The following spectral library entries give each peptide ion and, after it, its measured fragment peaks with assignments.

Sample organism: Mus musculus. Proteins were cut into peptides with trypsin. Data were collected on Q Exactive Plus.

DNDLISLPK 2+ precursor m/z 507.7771
- '71.069' '3'
- '72.081' '12'
- '84.045' '10'
- '84.082' '17' (immonium K-NH3)
- '86.097' '100' (immonium L/I)
- '88.040' '10' (a1)
- '96.081' '5'
- '101.071' '3'
- '102.055' '5'
- '114.092' '3'
- '116.071' '3'
- '120.081' '18'
- '129.102' '13' (y1-H2O)
- '130.086' '3' (y1-NH3)
- '131.082' '10'
- '136.076' '11'
- '147.113' '13' (y1)
- '152.107' '7'
- '153.102' '11'
- '157.108' '3'
- '159.076' '6'
- '169.134' '6'
- '173.092' '5'
- '175.119' '3'
- '181.097' '21'
- '185.056' '5'
- '187.107' '5'
- '187.144' '3'
- '201.087' '8'
- '201.123' '19'
- '209.092' '3'
- '215.139' '3'
- '226.155' '9' (y2-H2O)
- '230.076' '7' (b2)
- '244.165' '65' (y2)
- '244.190' '3'
- '254.161' '5'
- '262.141' '3'
- '266.187' '15'
- '294.181' '3'
- '328.077' '3' (b3-NH3)
- '345.104' '9' (b3)
- '395.156' '3'
- '413.166' '7'
- '444.280' '10' (y4)
- '493.261' '19'
- '557.366' '9' (y5)
- '631.279' '6'
- '648.288' '6'
- '649.292' '7'
- '670.446' '5' (y6)
- '691.332' '10'
- '692.337' '21'
- '700.423' '6'
- '702.317' '3'
- '719.329' '23'
- '720.331' '41'
- '722.343' '5'
- '737.365' '3'
- '801.455' '3'
- '805.417' '8'
- '833.420' '3'
- '899.429' '3'
- '916.451' '11'
Reliability: near certain, 99%

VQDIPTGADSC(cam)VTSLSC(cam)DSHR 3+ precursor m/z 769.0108
- '169.133' '3'
- '171.112' '3' (int. PT-CO)
- '173.129' '3' (int. VT-CO)
- '175.119' '14' (y1)
- '199.107' '5' (int. PT)
- '200.138' '3' (a2)
- '201.123' '6' (int. VT)
- '211.107' '13' (b2-NH3)
- '215.138' '5'
- '217.136' '10'
- '227.066' '3'
- '228.134' '44' (b2)
- '235.107' '12'
- '238.117' '3' (int. PTG-H2O)
- '244.093' '33' (int. QD)
- '245.129' '5'
- '256.129' '4' (int. PTG)
- '263.102' '10'
- '272.172' '3'
- '326.135' '5' (b3-NH3)
- '327.167' '3' (int. PTGA)
- '343.161' '100' (b3)
- '357.176' '4' (int. QDI)
- '364.150' '3'
- '381.195' '3' (y3-H2O)
- '385.169' '3'
- '399.209' '13' (y3)
- '428.250' '15' (a4)
- '442.193' '26' (int. PTGAD)
- '456.247' '9' (b4)
- '466.755' '4'
- '554.297' '25'
- '674.263' '9' (y5)
- '724.348' '3'
- '761.297' '30' (y6)
- '789.360' '3'
- '816.463' '23'
- '874.380' '6' (y7)
- '916.391' '4' (y17-H2O^2)
- '923.379' '4'
- '925.394' '19' (y17^2)
- '931.495' '19'
- '961.415' '23' (y8)
- '1036.448' '3'
- '1062.460' '41' (y9)
- '1161.537' '13' (y10)
- '1321.561' '10' (y11)
- '1408.596' '12' (y12)
- '1409.610' '12' (y12 M+1)
- '1523.621' '10' (y13)
- '1524.605' '5'
Reliability: near certain, 99%

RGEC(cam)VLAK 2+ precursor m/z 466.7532
- '69.071' '5'
- '70.066' '11'
- '72.081' '29' (immonium V)
- '84.045' '49' (immonium E-H2O)
- '84.081' '33' (immonium K-NH3)
- '86.097' '100' (immonium L/I)
- '87.056' '5'
- '88.040' '6'
- '101.071' '27'
- '102.055' '14' (immonium E)
- '110.072' '14'
- '112.087' '2' (immonium R-NH3)
- '115.087' '4'
- '129.066' '8'
- '129.102' '44' (y1-H2O)
- '130.086' '24' (y1-NH3)
- '136.076' '2'
- '143.118' '15'
- '147.113' '39' (y1)
- '158.093' '3'
- '171.113' '9'
- '172.072' '8'
- '175.119' '26'
- '183.077' '3'
- '197.128' '7'
- '200.139' '5' (y2-H2O)
- '218.150' '25' (y2)
- '232.142' '9'
- '240.134' '2'
- '269.124' '2'
- '285.156' '2'
- '310.151' '2'
- '311.136' '7'
- '312.177' '28'
- '331.233' '5' (y3)
- '390.235' '2'
- '418.204' '5'
- '423.212' '4'
- '441.222' '12'
- '457.206' '2'
- '474.230' '2'
- '503.202' '16' (b4)
- '531.290' '4'
- '552.253' '9'
- '557.263' '2'
- '567.252' '6'
- '568.243' '2'
- '570.263' '34'
- '574.273' '12' (a5)
- '585.262' '15'
- '602.271' '34' (b5)
- '603.333' '5'
- '630.305' '4'
- '648.320' '12'
- '683.342' '9'
- '685.331' '4'
- '687.364' '15' (a6)
- '691.355' '5'
- '713.321' '15'
- '715.354' '27' (b6)
- '758.399' '12' (a7)
- '762.398' '7'
- '786.392' '15' (b7)
- '804.418' '7'
Reliability: very likely, 95%